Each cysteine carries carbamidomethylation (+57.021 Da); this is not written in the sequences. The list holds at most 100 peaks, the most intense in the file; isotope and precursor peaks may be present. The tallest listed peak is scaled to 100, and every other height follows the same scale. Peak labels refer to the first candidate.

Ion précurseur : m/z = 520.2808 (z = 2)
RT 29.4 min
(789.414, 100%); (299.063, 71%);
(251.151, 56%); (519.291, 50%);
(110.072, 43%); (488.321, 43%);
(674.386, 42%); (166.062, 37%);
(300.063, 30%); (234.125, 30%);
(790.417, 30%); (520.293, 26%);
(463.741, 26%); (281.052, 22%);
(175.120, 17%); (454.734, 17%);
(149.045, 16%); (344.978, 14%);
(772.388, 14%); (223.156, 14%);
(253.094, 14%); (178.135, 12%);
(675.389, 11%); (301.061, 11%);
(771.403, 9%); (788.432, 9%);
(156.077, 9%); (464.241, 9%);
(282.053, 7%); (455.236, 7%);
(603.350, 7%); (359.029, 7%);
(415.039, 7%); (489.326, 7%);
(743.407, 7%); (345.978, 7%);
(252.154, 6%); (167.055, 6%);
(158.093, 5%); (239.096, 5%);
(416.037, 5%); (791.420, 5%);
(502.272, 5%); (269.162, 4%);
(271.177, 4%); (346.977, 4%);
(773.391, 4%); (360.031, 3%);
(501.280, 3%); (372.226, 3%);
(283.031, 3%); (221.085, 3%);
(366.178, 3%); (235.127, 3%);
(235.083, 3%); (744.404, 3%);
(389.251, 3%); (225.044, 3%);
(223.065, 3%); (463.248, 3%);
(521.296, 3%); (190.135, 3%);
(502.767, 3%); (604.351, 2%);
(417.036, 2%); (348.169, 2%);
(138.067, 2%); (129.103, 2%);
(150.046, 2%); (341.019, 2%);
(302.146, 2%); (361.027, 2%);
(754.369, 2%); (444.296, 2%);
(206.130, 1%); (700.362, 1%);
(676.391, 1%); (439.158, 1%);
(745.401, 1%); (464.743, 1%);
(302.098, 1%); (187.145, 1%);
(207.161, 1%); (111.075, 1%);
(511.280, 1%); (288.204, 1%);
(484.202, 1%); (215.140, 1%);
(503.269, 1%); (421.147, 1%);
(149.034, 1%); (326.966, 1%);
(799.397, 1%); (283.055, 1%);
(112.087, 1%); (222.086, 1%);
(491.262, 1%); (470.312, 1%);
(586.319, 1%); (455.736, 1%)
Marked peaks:
175.120: y1 +R
288.204: y2 +L
389.251: y3 +T
488.321: y4 +V
603.350: y5 +D
674.386: y6 +A
789.414: y7 +N(deam)
463.741: y8(2+) +H
251.151: b2 +IH
366.178: b3 +N(deam)
158.093: y1-NH3
271.177: y2-NH3
372.226: y3-NH3
470.312: y4-H2O
586.319: y5-NH3
771.403: y7-H2O
772.388: y7-NH3
454.734: y8-H2O(2+)
348.169: b3-H2O
223.156: a2
511.280: p-H2O(2+)
187.145: TL-CO internal
215.140: TL internal
253.094: HN(deam) internal
302.098: N(deam)AD internal
439.158: HN(deam)AD internal
110.072: immonium H
112.087: immonium R-NH3
111.075: immonium H M+1
252.154: b2 M+1
455.236: y8-H2O(2+) M+1
455.736: y8-H2O(2+) M+2
464.241: y8(2+) M+1
464.743: y8(2+) M+2
489.326: y4 M+1
604.351: y5 M+1
675.389: y6 M+1
676.391: y6 M+2
773.391: y7-NH3 M+1
790.417: y7 M+1
791.420: y7 M+2
Call: IHN(deam)ADVTLR
Probability: 99%
Mods: deamidation on N3; Formula: C44H74N14O15; Intensity explained: 52%; From protein: Developmentally-regulated GTP-binding protein 1 (DRG1, Q9Y295); Protein's organism: Homo sapiens; Precursor neutral mass: 1038.547 Da; Residues whose order the peaks leave open: none

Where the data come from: Sample origin: Homo sapiens. Proteins were subjected to digestion with trypsin. The technique used to fragment the peptides was HCD.